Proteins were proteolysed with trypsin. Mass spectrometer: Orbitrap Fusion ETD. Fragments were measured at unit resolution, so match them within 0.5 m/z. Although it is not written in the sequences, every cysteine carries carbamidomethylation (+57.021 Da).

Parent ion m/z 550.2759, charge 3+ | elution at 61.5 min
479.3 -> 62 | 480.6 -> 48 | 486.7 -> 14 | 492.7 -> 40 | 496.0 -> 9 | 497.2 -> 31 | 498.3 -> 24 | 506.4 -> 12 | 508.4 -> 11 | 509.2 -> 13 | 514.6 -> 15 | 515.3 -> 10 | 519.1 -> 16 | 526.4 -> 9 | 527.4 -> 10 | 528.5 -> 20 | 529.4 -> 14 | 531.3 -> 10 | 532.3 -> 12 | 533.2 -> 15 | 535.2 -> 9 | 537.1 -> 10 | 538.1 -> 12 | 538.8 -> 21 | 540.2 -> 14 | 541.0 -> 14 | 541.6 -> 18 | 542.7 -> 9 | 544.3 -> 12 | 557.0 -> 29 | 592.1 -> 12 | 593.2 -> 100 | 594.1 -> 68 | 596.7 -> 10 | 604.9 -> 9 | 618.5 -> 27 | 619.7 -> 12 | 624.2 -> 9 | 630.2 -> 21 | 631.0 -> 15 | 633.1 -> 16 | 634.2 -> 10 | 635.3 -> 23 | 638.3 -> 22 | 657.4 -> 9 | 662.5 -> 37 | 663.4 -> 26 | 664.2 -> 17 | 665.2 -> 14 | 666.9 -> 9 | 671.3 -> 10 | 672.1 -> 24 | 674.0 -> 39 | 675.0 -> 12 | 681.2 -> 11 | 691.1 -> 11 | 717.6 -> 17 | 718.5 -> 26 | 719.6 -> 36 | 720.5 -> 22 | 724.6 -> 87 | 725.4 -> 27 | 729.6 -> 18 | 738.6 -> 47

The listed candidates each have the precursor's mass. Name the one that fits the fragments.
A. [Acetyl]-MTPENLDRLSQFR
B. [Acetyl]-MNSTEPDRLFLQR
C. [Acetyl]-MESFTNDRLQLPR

Which one? C, [Acetyl]-MESFTNDRLQLPR. Ion types: b and y; matched: 4 for A, 6 for B and 8 for C.

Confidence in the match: very likely, 95%
Matched peaks: [(738.6, "y12++"), (492.7, "y12+++"), (674.0, "y11++"), (557.0, "y9++"), (638.3, "b5")]